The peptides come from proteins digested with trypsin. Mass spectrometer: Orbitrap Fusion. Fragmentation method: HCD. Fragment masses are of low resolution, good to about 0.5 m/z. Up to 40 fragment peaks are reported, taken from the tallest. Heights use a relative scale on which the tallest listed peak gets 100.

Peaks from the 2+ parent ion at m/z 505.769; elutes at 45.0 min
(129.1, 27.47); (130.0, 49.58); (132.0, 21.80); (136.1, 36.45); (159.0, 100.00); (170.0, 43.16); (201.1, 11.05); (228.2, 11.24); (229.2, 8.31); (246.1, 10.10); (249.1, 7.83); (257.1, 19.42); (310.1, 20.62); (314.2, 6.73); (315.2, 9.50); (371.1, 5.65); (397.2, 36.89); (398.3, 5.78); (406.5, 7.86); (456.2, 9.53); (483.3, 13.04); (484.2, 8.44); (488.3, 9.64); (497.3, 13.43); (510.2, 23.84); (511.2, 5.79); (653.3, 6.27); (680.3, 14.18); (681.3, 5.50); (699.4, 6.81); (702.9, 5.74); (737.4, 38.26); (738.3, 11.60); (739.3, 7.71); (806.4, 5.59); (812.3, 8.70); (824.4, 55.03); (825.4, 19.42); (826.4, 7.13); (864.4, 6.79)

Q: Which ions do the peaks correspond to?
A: {"129.1": "y1-H2O", "130.0": "y1-NH3", "136.1": "Y immonium", "246.1": "a2", "310.1": "y2", "371.1": "b4-NH3", "397.2": "y3", "398.3": "y3 isotope", "483.3": "b5-H2O", "510.2": "y4", "511.2": "y4 isotope", "680.3": "y6", "681.3": "y6 isotope", "737.4": "y7", "738.3": "y7 isotope", "806.4": "y8-H2O", "824.4": "y8", "825.4": "y8 isotope", "864.4": "b8"}

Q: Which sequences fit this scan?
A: WSGGILSYK, probability 99%

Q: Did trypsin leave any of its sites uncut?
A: None.

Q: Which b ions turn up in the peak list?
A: b8.